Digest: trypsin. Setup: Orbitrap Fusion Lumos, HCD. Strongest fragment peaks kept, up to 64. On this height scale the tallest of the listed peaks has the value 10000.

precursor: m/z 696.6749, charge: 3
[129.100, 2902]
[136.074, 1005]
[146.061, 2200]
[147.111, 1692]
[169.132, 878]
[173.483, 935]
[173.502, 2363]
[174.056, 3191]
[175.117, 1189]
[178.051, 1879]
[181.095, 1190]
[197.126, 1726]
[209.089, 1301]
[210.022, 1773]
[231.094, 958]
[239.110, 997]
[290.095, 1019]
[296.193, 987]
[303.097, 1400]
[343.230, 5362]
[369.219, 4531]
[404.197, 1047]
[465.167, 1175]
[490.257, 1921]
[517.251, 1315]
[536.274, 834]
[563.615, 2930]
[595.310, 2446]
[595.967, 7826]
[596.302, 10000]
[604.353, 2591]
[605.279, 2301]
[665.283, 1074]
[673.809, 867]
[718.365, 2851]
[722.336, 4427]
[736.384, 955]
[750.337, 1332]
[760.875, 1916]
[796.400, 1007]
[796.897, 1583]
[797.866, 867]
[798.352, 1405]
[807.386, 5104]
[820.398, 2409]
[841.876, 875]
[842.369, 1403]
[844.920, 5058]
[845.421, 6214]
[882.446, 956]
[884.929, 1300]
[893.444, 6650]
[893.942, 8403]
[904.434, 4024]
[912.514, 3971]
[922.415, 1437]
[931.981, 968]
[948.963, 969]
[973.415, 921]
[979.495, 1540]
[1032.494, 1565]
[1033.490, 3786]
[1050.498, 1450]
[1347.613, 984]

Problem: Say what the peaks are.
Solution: 596.30 y18 3+ 13C, 893.94 y18 2+ 13C, 595.97 y18 3+, 893.44 y18 2+, 845.42 y17 2+ 13C, 343.23 y3, 807.39 y7, 844.92 y17 2+, 1033.49 y9-NH3, 174.06 b1, 563.62 y17 3+, 129.10 y1-H2O, 595.31 y5, 146.06 a1, 760.88 y15 2+, 147.11 y1, 796.90 y16 2+ 13C, 1032.49 y9-H2O, 1050.50 y9, 922.42 y8, 303.10 b2, 517.25 y9-NH3 2+, 884.93 y18-NH3 2+, 465.17 internal DPDH, 404.20 y7 2+, 796.40 y16 2+, 948.96 y19-H2O 2+

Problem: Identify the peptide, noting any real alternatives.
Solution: [Acetyl]-MEPPAGAAATVKDPDHDPVK
Conf.: confident